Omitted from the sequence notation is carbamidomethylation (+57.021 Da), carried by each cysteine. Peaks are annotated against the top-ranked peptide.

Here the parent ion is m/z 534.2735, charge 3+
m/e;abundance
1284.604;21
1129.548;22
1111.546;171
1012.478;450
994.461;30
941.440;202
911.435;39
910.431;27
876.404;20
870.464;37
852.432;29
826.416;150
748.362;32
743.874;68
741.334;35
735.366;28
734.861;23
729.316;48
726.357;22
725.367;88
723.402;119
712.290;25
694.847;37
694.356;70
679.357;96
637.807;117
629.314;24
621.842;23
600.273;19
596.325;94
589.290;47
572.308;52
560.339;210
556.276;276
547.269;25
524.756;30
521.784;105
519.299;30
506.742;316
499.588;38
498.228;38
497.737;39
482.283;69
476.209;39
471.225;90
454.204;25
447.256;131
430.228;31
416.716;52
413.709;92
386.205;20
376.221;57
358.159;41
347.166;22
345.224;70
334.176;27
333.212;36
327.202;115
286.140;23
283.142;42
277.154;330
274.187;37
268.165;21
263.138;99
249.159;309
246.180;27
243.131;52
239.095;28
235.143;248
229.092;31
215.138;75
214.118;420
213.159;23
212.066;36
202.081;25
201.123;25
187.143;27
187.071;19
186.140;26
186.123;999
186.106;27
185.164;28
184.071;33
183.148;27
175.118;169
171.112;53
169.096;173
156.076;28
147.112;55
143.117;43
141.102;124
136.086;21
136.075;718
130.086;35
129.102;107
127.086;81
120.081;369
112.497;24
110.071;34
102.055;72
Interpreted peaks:
mz,ion
175.118,y1 +R
274.187,y2 +V
345.224,y3 +A
482.283,y4 +H
596.325,y5 +N
725.367,y6 +E
826.416,y7 +T
413.709,y7^2
941.440,y8 +D
471.225,y8^2
1012.478,y9 +A
506.742,y9^2
1111.546,y10 +V
556.276,y10^2
637.807,y11^2 +Y
694.356,y12^2 +L
214.118,b2 +NV
327.202,b3 +L
994.461,y9-H2O
497.737,y9-H2O^2
498.228,y9-NH3^2
547.269,y10-H2O^2
735.366,y13-NH3^2
572.308,b5-NH3
186.123,a2
143.117,int(VA-CO)
171.112,int(VA)
185.164,int(VL-CO)
187.071,int(AD)
213.159,int(VL)
235.143,int(YV-CO)
249.159,int(LY-CO)
263.138,int(YV)
277.154,int(LY)
286.140,int(VAD)
334.176,int(YVA)
376.221,int(VLY)
447.256,int(LYVA)
102.055,E immonium
110.071,H immonium
136.075,Y immonium
Candidates, best first:
1. NVLYVADTENHAVR, near certain
Chemical formula: C69H109N21O23
Theoretical neutral mass: 1599.8005 Da
Precursor error: -1.2 ppm
Intensity explained: 68%
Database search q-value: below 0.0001
Observed mass: 1599.799 Da
Order taken from the database: N1-V2

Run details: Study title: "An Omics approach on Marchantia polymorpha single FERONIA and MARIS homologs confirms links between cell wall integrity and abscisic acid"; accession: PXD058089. Organism(s): Marchantia polymorpha. The sample: run type: fraction series; material: thallus with rhizoids; pooled conditions: Tak-1, Tak-2, Mpfer-1, Mpmri-1; extract: strong cation exchange fractionation; fraction: SCX fraction 8. enzyme=trypsin. The peptide ions were fragmented by HCD; the mass spectrometer was Q Exactive Plus.